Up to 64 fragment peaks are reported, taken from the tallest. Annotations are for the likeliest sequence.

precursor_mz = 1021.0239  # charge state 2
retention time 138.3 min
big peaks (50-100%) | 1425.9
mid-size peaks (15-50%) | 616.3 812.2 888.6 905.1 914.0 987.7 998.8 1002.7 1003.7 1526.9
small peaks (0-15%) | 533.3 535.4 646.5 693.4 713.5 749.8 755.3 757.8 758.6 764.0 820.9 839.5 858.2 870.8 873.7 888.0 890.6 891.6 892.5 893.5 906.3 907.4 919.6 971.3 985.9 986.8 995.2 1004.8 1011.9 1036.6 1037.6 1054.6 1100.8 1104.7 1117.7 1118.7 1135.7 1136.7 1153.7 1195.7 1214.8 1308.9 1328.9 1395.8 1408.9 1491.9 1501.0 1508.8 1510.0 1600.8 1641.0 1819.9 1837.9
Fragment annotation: 533.3 [y4], 646.5 [y5 +L], 888.6 [y7 +NQ], 987.7 [y8 +V], 1100.8 [y9 +I], 1214.8 [y10 +N], 1328.9 [y11 +N], 1425.9 [y12 +P], 1526.9 [y13 +T], 764.0 [y13(2+)], 1641.0 [y14 +N], 820.9 [y14(2+)], 914.0 [y15(2+) +W], 616.3 [b5], 1054.6 [b9], 1153.7 [b10 +V], 1395.8 [b12 +NQ], 1508.8 [b13 +L], 1408.9 [y12-NH3], 812.2 [y14-H2O(2+)], 905.1 [y15-H2O(2+)], 1036.6 [b9-H2O], 1135.7 [b10-H2O], 1136.7 [b10-NH3], 1491.9 [b13-NH3]
Leading candidate: DVWNTPNNIVNQLSE(+57.02)LK
Match probability: 40%
Not ruled out: DVWNTPNNIVNQLSELK(+57.02), 30%
Observed mass: 2040.033 Da

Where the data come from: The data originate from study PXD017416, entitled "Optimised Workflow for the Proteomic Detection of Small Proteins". Sample: Bacillus subtilis subsp. subtilis str. 168. Proteolysis: trypsin. Fragmented using CID. Low-resolution MS/MS; allow 0.5 m/z on fragment masses.